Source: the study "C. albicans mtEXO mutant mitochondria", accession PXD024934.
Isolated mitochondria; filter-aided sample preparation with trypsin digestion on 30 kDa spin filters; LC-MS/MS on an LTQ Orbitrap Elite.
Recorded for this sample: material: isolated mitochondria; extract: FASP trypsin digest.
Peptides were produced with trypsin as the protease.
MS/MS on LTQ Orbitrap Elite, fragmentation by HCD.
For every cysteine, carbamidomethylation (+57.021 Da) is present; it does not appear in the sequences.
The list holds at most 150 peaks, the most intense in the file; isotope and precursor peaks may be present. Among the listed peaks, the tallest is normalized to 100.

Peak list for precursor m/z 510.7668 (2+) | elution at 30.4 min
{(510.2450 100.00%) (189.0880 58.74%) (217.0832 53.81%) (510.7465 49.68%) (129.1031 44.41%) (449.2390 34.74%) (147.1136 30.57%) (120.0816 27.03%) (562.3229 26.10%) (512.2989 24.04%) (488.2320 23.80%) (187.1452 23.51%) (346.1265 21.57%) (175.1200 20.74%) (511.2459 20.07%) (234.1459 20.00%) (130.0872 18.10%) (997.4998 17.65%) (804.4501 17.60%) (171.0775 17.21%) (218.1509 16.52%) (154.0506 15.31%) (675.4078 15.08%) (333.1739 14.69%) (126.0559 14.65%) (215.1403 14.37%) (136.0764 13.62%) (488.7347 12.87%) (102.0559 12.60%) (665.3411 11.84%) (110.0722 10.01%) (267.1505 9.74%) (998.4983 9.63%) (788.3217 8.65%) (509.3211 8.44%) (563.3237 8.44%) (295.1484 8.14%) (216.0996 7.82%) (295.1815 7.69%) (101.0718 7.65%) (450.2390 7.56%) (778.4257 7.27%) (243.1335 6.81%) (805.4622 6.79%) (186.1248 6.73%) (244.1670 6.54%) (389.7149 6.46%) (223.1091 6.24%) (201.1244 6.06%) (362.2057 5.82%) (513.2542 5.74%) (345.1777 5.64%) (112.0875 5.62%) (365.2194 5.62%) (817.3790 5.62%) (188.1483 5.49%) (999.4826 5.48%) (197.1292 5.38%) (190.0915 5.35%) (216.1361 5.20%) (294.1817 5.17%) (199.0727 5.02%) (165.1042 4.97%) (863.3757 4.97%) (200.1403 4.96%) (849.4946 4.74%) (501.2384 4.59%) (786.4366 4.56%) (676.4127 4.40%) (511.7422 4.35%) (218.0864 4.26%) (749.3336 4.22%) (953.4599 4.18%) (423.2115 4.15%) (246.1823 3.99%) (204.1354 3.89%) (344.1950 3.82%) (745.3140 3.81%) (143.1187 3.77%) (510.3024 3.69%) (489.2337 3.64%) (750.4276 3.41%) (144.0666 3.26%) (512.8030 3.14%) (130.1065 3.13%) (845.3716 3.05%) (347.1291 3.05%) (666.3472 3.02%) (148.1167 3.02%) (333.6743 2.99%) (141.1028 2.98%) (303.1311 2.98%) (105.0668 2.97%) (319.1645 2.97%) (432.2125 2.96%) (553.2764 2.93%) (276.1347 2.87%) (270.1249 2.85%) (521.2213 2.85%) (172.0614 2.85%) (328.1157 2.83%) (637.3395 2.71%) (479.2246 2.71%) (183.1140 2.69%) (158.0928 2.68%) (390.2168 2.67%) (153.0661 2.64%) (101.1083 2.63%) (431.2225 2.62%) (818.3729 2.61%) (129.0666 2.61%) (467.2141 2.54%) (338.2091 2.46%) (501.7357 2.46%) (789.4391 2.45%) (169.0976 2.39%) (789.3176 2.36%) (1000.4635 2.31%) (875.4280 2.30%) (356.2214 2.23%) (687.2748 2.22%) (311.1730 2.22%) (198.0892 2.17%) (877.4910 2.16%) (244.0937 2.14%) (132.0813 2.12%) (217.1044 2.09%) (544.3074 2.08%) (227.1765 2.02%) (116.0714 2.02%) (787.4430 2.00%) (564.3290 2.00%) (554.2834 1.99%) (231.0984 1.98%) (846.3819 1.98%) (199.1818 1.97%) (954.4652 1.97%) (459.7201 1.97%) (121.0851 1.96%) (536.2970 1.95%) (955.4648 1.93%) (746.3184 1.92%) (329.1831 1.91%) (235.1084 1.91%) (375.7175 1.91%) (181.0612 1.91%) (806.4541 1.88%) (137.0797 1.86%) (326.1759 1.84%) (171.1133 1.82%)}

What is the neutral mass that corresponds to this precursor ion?
Evaluating 2 × (m/z − 1.00728) gives 1019.519 Da.

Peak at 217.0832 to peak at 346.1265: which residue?
Subtraction gives 129.0433, which matches the residue mass of glutamate (E) (129.0426).

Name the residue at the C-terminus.
K = lysine.

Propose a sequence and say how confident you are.
SEEIISQSK (very strong)

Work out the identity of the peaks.
189.0880 → a2
217.0832 → b2
129.1031 → y1-H2O
449.2390 → y4
147.1136 → y1
562.3229 → y5
346.1265 → b3
234.1459 → y2
130.0872 → y1-NH3
804.4501 → y7
675.4078 → y6
102.0559 → imm. E
563.3237 → y5 isotope
101.0718 → imm. Q
450.2390 → y4 isotope
362.2057 → y3
345.1777 → y3-NH3
190.0915 → a2 isotope
216.1361 → y2-H2O
199.0727 → b2-H2O
786.4366 → y7-H2O
676.4127 → y6 isotope
218.0864 → b2 isotope
344.1950 → y3-H2O
130.1065 → y1-H2O isotope
347.1291 → b3 isotope
148.1167 → y1 isotope
303.1311 → internal SQS
432.2125 → y4-NH3
328.1157 → b3-H2O
101.1083 → imm. K
431.2225 → y4-H2O
338.2091 → y6++
356.2214 → internal EII
311.1730 → internal ISQ-H2O
544.3074 → y5-H2O
787.4430 → y7-H2O isotope
564.3290 → y5 2nd isotope
329.1831 → internal ISQ